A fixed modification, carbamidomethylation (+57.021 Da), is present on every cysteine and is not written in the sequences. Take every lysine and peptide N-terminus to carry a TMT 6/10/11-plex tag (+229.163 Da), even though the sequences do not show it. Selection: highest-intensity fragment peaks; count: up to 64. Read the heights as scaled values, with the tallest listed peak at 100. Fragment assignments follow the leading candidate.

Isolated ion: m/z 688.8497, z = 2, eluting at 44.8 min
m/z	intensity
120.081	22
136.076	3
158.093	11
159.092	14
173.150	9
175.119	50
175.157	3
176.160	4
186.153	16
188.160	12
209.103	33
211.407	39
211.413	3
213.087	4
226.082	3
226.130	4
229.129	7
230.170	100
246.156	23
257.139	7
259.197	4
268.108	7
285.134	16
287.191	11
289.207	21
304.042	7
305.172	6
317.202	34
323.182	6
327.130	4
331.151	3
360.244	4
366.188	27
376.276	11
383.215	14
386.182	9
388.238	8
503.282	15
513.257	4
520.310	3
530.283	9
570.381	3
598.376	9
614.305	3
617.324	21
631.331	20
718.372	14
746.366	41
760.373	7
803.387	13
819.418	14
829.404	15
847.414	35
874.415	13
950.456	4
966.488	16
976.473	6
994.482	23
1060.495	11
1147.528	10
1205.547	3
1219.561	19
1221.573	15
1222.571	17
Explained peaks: 230.170 is whole tag; 175.119 is y1; 746.366 is b4; 847.414 is b5; 317.202 is b1; 209.103 is internal HA; 366.188 is y3-NH3; 246.156 is y2; 994.482 is b6; 120.081 is F immonium; 289.207 is a1; 617.324 is b3; 631.331 is y5; 966.488 is a6; 285.134 is internal FH; 503.282 is b2; 829.404 is b5-H2O; 718.372 is a4; 159.092 is W immonium; 819.418 is a5; 383.215 is y3; 874.415 is y7; 158.093 is y1-NH3; 1060.495 is y8; 386.182 is internal TFH; 530.283 is y4; 257.139 is internal FH-CO; 229.129 is y2-NH3; 760.373 is y6; 976.473 is b6-H2O; 513.257 is y4-NH3; 614.305 is y5-NH3
Putative peptide: SWNETFHAR
Reliability: 99%
Modified residues: only the fixed ones
Precursor mass error: +0.9 ppm
Matched intensity: 71%
Backbone bonds with an ion: 8 of 8
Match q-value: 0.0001
Source protein: ATP synthase peripheral stalk subunit d, mitochondrial (Atp5pd, Q9DCX2)
Observed mass: 1375.685 Da
Order not shown by the fragments: none

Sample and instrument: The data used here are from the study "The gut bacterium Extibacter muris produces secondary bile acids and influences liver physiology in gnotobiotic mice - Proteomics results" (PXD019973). Biological source: Mus musculus. Experimental condition: material: liver. The protein sample was treated with trypsin for digestion. Note that the instrument was Q Exactive HF.